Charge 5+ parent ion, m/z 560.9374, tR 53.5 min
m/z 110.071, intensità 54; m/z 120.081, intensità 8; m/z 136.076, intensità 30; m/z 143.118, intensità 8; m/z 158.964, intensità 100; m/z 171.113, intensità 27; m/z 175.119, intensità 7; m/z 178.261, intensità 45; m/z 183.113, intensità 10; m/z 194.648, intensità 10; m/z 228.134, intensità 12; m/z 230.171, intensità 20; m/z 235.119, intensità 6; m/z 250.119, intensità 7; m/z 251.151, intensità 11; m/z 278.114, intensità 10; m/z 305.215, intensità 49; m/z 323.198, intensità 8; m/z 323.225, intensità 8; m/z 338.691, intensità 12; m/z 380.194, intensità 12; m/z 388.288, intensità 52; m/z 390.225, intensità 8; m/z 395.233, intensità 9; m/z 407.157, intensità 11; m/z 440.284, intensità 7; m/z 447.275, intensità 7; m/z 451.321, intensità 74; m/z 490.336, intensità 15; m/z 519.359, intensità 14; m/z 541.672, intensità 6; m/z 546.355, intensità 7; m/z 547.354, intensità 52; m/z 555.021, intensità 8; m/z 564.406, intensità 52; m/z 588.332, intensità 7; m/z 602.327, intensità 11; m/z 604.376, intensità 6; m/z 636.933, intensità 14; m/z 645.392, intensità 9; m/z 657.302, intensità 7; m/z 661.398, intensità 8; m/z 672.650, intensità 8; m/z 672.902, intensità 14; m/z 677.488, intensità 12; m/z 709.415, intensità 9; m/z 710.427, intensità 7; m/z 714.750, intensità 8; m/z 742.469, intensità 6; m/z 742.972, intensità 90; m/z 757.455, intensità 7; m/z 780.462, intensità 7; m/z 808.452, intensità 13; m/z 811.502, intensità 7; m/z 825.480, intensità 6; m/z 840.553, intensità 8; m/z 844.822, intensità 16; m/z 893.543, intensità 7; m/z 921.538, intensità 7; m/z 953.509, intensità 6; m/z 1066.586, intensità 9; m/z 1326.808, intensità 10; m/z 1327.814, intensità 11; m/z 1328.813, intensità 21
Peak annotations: 110.071 is immonium H, 136.076 is immonium Y, 143.118 is a2, 171.113 is b2, 228.134 is b3, 305.215 is whole tag, 380.194 is int(ELH), 407.157 is int(NYE), 451.321 is y1, 547.354 is int(GGK(tmtpro)), 564.406 is y2, 604.376 is int(GK(tmtpro)N), 636.933 is y5++, 645.392 is int(PDK(tmtpro)), 661.398 is int(GGK(tmtpro)N), 677.488 is y3, 742.972 is y7++, 757.455 is b5-NH3, 808.452 is int(PDK(tmtpro)Y), 811.502 is y8++, 840.553 is y4, 921.538 is int(PDK(tmtpro)YI), 1066.586 is b7
Candidates, best first:
#1 LGGK(tmtpro)NYELHPDK(tmtpro)YILK(tmtpro) - 99%
Modified residues: a TMTpro tag on K4, a TMTpro tag on K12 and a TMTpro tag on K16; Observed mass: 2799.651 Da; Residues the ladder does not order: L1-G2, K4-E7, P10-D11

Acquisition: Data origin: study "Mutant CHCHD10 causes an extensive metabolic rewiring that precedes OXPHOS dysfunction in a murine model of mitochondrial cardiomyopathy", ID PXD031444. Sample species: Mus musculus. Proteins were proteolysed with trypsin. The peptide ions were fragmented by HCD; the mass spectrometer was Orbitrap Fusion Lumos.